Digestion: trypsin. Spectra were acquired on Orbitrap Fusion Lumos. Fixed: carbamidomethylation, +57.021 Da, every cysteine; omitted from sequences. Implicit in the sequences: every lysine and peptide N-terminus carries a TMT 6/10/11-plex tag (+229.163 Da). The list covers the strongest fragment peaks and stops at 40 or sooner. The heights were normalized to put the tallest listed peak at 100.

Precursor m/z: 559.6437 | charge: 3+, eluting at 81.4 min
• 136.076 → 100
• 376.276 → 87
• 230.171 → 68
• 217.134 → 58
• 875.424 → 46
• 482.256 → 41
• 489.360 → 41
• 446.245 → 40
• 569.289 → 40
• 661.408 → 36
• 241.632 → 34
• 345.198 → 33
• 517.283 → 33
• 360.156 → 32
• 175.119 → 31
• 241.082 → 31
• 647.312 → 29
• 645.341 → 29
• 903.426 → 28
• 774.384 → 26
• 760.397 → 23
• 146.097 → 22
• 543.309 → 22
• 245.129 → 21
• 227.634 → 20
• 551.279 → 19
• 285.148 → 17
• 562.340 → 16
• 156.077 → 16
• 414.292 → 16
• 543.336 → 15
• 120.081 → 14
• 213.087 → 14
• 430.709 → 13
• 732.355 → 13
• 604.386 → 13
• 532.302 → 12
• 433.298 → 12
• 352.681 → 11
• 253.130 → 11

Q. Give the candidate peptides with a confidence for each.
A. SEAQEEIGDLK [almost certain, 99%]

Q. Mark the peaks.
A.
376.276: y1
230.171: intact tag
489.360: y2
446.245: b2
661.408: y4
517.283: b3
645.341: b4
903.426: b6
774.384: b5
604.386: y3

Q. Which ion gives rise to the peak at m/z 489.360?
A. Ion y2 is the peak at m/z 489.360: the last 2 residues (LK), charge 1+.

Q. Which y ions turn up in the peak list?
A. y1, y2, y3 and y4.

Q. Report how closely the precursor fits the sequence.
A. The error is +3.5 ppm relative to the theoretical m/z of 559.6418.

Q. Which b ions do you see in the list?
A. b2, b3, b4, b5 and b6.